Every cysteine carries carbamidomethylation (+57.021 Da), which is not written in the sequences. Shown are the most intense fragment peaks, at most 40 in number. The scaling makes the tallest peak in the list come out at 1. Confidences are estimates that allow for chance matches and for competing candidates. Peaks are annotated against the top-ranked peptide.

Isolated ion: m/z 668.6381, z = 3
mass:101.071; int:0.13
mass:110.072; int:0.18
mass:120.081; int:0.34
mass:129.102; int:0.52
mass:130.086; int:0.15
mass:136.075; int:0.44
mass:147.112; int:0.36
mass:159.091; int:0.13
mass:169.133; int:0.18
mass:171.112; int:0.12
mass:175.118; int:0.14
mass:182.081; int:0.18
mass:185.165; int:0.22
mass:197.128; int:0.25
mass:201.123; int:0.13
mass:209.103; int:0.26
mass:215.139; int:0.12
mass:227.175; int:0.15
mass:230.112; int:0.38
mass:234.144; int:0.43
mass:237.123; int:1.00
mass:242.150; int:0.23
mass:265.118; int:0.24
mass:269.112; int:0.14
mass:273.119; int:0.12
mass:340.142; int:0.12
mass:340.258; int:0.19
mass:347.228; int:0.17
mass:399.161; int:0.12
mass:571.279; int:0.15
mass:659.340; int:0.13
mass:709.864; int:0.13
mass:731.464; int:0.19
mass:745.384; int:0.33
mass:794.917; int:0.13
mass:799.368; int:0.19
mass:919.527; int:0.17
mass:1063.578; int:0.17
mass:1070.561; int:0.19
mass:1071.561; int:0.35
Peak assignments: y1 (147.112), y7 (799.368), y11²⁺ (571.279), y1-H2O (129.102), y1-NH3 (130.086), y4-NH3²⁺ (237.123), a1 (101.071), int. TGA (230.112), int. GAL (242.150), imm(H) (110.072), imm(F) (120.081)
Peptide matches:
- QFDDDELTGALGDHQTNK: about even, 60%
Measured neutral mass: 2002.892 Da

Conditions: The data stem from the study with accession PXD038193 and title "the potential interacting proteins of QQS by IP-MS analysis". This one is from Arabidopsis thaliana. Proteolysis: trypsin. Spectra were acquired by HCD fragmentation; the instrument was LTQ.